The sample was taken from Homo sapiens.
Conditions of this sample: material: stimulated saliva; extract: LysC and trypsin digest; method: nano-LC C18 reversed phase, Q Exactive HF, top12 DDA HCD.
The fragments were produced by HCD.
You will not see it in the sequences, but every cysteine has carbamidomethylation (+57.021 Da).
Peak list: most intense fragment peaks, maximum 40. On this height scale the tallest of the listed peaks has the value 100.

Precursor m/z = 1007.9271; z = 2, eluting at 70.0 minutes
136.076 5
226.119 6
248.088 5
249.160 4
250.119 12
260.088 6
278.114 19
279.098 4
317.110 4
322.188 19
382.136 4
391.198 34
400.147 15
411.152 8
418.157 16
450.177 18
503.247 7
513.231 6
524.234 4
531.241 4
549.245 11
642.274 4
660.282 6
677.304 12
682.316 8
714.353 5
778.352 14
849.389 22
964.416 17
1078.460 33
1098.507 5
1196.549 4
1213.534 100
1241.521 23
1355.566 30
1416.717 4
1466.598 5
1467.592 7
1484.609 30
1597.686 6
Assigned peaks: y3 +RDC 450.177; y4 +V 549.245; y5 +Q 677.304; y6 +T 778.352; y7 +A 849.389; y8 +D 964.416; y9 +N 1078.460; y10 +Y 1241.521; y11 +N 1355.566; y12 +E 1484.609; y13 +I 1597.686; b5 418.157; b6 +I 531.241; b7 +E 660.282; b14 1466.598; y12-17 1467.592; b5-18 400.147; b6-18 513.231; b7-18 642.274; a6 503.247; NY-28 internal 250.119; SGD internal 260.088; NY internal 278.114; GSGD internal 317.110; imm Y 136.076
Top hit: TGSGDIENYNDATQVRDC
P(correct): 99%
Precursor mass error: +3.1 ppm
Share of listed intensity explained: 61%